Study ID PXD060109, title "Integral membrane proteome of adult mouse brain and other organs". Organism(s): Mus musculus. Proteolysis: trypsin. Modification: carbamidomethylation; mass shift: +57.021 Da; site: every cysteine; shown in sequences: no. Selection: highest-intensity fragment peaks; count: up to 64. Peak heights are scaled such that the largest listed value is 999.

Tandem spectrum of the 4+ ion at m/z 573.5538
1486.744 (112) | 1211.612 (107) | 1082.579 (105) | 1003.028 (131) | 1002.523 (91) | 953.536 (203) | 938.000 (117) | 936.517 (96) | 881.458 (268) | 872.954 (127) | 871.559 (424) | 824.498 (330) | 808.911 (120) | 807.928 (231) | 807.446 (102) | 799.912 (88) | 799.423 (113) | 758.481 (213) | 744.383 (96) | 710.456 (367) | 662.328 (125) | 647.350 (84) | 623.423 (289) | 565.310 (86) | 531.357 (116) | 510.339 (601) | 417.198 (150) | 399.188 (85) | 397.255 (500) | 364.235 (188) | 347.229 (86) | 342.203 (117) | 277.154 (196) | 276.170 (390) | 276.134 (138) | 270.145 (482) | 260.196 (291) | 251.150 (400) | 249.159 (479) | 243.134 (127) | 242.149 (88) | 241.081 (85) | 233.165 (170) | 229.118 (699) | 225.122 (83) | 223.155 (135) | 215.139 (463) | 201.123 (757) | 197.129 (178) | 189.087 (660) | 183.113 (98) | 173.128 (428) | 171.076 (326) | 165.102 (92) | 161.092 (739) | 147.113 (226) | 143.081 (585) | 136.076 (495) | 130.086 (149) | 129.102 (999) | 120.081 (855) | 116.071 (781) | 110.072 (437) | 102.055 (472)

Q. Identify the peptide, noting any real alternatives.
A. STVEIFKFQEEENSLLHLK (confidence 99%)

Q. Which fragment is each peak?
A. 147.113: y1, 260.196: y2, 397.255: y3, 510.339: y4, 623.423: y5, 710.456: y6, 824.498: y7, 953.536: y8, 1082.579: y9, 1211.612: y10, 1486.744: y12, 807.928: y13++, 881.458: y14++, 938.000: y15++, 1002.523: y16++, 189.087: b2, 417.198: b4, 129.102: y1-H2O, 130.086: y1-NH3, 936.517: y8-NH3, 872.954: y14-NH3++, 171.076: b2-H2O, 270.145: b3-H2O, 399.188: b4-H2O, 161.092: a2, 173.128: internal TV-CO, 183.113: internal TV-H2O, 201.123: internal TV, 215.139: internal EI-CO, 223.155: internal LH-CO, 225.122: internal EI-H2O, 229.118: internal VE, 243.134: internal EI, 251.150: internal LH, 276.134: internal FQ, 276.170: internal FK, 342.203: internal VEI, 364.235: internal LLH, 102.055: immonium E, 110.072: immonium H, 120.081: immonium F, 1003.028: y16++ M+1

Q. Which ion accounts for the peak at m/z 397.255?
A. The annotation at m/z 397.255 is y3, which stands for the last 3 residues (HLK), charge 1+.

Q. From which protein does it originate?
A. Serum paraoxonase/arylesterase 2 (Pon2, Q62086), residues 138 to 156.